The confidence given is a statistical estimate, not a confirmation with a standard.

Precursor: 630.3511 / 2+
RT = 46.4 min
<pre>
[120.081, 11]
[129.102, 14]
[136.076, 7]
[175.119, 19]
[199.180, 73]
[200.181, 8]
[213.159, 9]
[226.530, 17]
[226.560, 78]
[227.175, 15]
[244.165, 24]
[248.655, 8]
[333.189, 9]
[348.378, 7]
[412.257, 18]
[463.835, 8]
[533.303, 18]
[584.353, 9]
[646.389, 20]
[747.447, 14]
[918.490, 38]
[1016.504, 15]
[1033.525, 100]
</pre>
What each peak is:
y1: 175.119
a2: 199.180
a2 isotope: 200.181
b2: 227.175
y3: 333.189
y5: 533.303
y6: 646.389
y7: 747.447
y9: 918.490
y10-NH3: 1016.504
y10: 1033.525
Potential peptides: {"LIDGNTLTVTGR": 0.99}
Modified residues: none
Share of listed intensity explained: 61%
Bond coverage: 7 of 11
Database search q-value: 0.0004
Measured neutral mass: 1258.688 Da

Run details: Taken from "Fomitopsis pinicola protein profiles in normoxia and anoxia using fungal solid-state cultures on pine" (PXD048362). The analysed material came from Fomitopsis pinicola. The digestion used trypsin. The experiment used Orbitrap Exploris 480 as its mass spectrometer.